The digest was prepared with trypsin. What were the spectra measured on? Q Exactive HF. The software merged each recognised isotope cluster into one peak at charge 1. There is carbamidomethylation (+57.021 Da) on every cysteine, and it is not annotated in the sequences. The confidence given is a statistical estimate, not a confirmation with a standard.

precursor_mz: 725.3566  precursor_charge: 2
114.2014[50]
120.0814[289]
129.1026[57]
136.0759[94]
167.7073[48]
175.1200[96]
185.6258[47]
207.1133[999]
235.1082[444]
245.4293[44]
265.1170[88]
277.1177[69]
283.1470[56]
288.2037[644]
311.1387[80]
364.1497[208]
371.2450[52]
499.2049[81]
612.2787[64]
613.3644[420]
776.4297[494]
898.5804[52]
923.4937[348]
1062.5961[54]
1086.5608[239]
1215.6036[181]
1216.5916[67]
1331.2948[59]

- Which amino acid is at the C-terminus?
  The residue is arginine (R).

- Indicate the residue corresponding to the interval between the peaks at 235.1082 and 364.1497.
  The peaks are 129.0415 apart, matching glutamate (E) with residue mass 129.0426.

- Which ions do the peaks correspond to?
  a2 (207.1133) | y2 (288.2037) | y6 (776.4297) | b2 (235.1082) | y5 (613.3644) | y7 (923.4937) | imm. F (120.0814) | y8 (1086.5608) | b3 (364.1497) | y9 (1215.6036) | y1 (175.1200) | imm. Y (136.0759) | int. YF (311.1387) | int. FE (277.1177)

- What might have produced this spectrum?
  SFEYFYPLDLR, probability 0.99

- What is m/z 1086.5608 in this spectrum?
  The signal at m/z 1086.5608 corresponds to y8, namely the last 8 residues (YFYPLDLR), charge 1+.

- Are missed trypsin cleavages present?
  No site was missed.

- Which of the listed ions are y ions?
  y1, y2, y5, y6, y7, y8 and y9.